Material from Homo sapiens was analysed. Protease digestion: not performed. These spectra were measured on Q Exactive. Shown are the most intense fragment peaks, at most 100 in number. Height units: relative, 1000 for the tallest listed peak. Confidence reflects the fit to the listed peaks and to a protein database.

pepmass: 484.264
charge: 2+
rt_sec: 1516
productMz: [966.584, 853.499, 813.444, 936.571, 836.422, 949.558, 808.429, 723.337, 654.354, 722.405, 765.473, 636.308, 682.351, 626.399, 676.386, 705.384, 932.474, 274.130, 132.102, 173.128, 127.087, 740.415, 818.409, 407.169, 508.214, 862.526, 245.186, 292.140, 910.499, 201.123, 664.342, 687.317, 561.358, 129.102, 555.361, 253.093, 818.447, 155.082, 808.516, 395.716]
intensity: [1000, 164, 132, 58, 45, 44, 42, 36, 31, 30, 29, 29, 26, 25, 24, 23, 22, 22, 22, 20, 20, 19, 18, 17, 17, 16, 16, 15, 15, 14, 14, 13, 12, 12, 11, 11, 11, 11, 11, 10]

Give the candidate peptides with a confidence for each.
GPHDTKSLL - 99%

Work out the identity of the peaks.
127.087 -> a2, 132.102 -> y1, 155.082 -> b2, 245.186 -> y2, 274.130 -> b3-H2O, 292.140 -> b3, 407.169 -> b4, 508.214 -> b5, 561.358 -> y5, 636.308 -> b6, 676.386 -> y6, 723.337 -> b7, 808.429 -> a8, 813.444 -> y7, 818.409 -> b8-H2O, 836.422 -> b8, 910.499 -> y8

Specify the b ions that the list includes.
b2, b3, b4, b5, b6, b7 and b8.

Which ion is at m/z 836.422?
Peak at m/z 836.422, assigned b8: the first 8 residues (GPHDTKSL), charge 1+.

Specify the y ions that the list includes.
y1, y2, y5, y6, y7 and y8.

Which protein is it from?
Golgi-specific brefeldin A-resistance guanine nucleotide exchange factor 1 (GBF1, Q92538), residues 1383 to 1391.